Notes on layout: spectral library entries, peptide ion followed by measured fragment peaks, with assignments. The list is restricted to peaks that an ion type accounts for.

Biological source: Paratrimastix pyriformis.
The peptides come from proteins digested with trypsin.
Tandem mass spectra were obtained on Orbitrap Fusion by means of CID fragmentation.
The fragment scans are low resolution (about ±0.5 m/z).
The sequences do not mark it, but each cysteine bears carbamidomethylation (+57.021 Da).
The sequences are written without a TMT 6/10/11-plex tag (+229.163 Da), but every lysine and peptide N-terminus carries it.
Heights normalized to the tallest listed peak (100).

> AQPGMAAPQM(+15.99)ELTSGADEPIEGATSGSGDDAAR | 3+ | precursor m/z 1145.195
429.20:20 b2;
604.26:13 y6;
714.38:22 b5;
748.26:28 y8;
749.07:12 y8 isotope;
785.31:32 b6;
835.21:27 y9;
856.42:100 b7;
857.39:36 b7 isotope;
859.65:10 y18^2;
888.18:8 y19^2;
893.96:14 b16^2;
931.68:9 y20^2;
936.31:34 y10;
982.69:16 y21^2;
1064.61:35 b19^2 or y12;
1081.47:11 b9;
1121.12:9 b20^2;
1175.43:17 y13-H2O;
1193.58:21 y13;
1194.59:13 y13 isotope;
1249.83:10 b23^2;
1289.93:53 y26^2;
1325.36:18 y27^2;
1385.62:8 y15-H2O;
1403.65:58 y15;
1404.69:30 y15 isotope;
1415.68:10 b27^2;
1503.65:12 y31^2;
1647.71:11 y17;
1658.74:16 b14;
1786.91:8 b16
Confidence: 0.99

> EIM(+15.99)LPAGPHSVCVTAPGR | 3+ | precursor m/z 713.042
329.24:32 y3;
501.25:42 y5;
542.29:22 y10^2;
596.49:68 b9^2;
640.04:46 b10^2;
680.58:100 b11-H2O^2;
689.35:30 b11^2;
703.38:43 y14^2;
760.37:89 y7;
761.38:38 y7 isotope;
769.62:31 b12^2;
946.47:49 y9;
957.44:34 b7;
958.57:26 b7 isotope
Confidence: 0.99

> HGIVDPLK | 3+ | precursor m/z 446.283
269.19:3 b3^2;
293.78:59 y3^2;
318.72:9 b4^2;
351.29:24 y4^2;
376.26:100 y1 or b5^2;
400.86:3 y5^2;
424.89:13 b6^2;
481.29:6 b7^2;
489.34:7 y2;
490.37:1 y2 isotope;
537.26:11 b3;
538.26:1 b3 isotope;
586.30:33 y3;
587.33:6 y3 isotope;
636.32:12 b4;
637.41:2 b4 isotope;
701.55:9 y4;
751.34:23 b5
Confidence: 0.99

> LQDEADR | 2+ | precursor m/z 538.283
175.11:31 y1;
343.33:13 b1;
361.21:21 y3;
471.21:8 b2;
490.29:94 y4;
491.10:9 y4 isotope;
529.45:56 prec-H2O^2;
586.36:100 b3;
715.47:35 b4;
733.26:9 y6;
786.37:12 b5;
901.45:78 b6
Confidence: 0.99

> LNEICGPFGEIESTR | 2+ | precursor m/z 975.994
343.23:17 b1;
363.18:25 y3;
457.27:24 b2;
558.34:28 a3;
586.26:100 b3;
587.30:38 b3 isotope;
605.27:39 y5;
671.54:16 a4;
699.38:57 b4;
700.49:33 b4 isotope;
859.37:26 b5;
916.42:30 b6;
917.56:18 b6 isotope;
1035.63:24 y9;
1092.64:56 y10;
1093.73:39 y10 isotope;
1235.58:17 y11-NH3;
1252.62:67 y11;
1346.68:30 b10;
1365.77:39 y12;
1459.76:21 b11;
1460.75:19 b11 isotope;
1477.78:13 y13-NH3;
1588.88:17 b12;
1608.75:26 y14
Confidence: 0.99

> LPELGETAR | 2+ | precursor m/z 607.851
315.31:19 a1;
343.30:31 b1;
347.17:12 y3;
569.22:16 b3;
599.04:25 prec-H2O^2;
646.21:20 y6;
682.22:7 b4;
683.25:3 b4 isotope;
758.36:3 y7-NH3;
775.23:3 y7;
868.46:18 b6;
872.36:100 y8;
969.39:6 b7
Confidence: 0.99